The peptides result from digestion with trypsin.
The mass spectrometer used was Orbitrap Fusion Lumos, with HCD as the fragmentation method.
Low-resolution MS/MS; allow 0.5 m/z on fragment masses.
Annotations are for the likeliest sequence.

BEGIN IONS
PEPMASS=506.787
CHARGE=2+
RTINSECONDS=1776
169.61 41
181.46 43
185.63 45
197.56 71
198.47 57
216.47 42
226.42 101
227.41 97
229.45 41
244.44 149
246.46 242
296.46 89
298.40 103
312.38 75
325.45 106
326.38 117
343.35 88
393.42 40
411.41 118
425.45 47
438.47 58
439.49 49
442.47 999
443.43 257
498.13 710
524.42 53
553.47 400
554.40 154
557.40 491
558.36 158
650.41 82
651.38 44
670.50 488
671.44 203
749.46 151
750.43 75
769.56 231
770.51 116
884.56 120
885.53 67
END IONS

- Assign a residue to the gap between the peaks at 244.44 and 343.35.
  With a residue mass of 99.07, valine (V) matches the gap of 98.91.

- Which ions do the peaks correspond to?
  246.46 → y2 +VK
442.47 → y4 +PV
557.40 → y5 +D
670.50 → y6 +I
769.56 → y7 +V
884.56 → y8 +D
244.44 → b2 +QD
343.35 → b3 +V
425.45 → y4-NH3
325.45 → b3-H2O
326.38 → b3-NH3
438.47 → b4-H2O
553.47 → b5-H2O
650.41 → b6-H2O
749.46 → b7-H2O
498.13 → precursor-H2O^2
443.43 → y4 isotope
558.36 → y5 isotope
671.44 → y6 isotope
770.51 → y7 isotope
885.53 → y8 isotope

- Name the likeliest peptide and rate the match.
  1) QDVIDPVVK: near certain

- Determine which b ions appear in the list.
  b2 and b3.

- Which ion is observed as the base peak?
  The signal at m/z 442.47 is annotated y4: the last 4 residues (PVVK), charge 1+.